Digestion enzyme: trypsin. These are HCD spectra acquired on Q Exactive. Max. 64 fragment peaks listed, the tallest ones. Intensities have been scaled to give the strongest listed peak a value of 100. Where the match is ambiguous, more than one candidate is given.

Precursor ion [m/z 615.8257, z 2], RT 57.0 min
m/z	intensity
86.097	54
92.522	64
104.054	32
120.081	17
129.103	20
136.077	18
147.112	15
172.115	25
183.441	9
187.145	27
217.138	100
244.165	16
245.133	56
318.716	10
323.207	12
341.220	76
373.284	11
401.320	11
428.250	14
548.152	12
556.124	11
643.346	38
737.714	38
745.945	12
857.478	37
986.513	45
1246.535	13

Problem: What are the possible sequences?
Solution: MLETLSQSPPK
Estimated probability: 99%

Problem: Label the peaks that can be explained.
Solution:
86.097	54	imm L/I
92.522	64	?
104.054	32	imm M
120.081	17	?
129.103	20	y1-H2O
136.077	18	?
147.112	15	y1
172.115	25	?
183.441	9	?
187.145	27	?
217.138	100	a2
244.165	16	y2
245.133	56	b2
318.716	10	?
323.207	12	y3-H2O
341.220	76	y3
373.284	11	?
401.320	11	?
428.250	14	y4
548.152	12	?
556.124	11	?
643.346	38	y6
737.714	38	?
745.945	12	?
857.478	37	y8
986.513	45	y9
1246.535	13	?

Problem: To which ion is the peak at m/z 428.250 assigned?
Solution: Identity of m/z 428.250: y4 - the last 4 residues (SPPK), charge 1+.

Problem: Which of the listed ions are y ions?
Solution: y1, y2, y3, y4, y6, y8 and y9.

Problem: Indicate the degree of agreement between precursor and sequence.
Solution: Calculated m/z: 615.8236; error: +3.5 ppm.

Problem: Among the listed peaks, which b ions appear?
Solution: b2.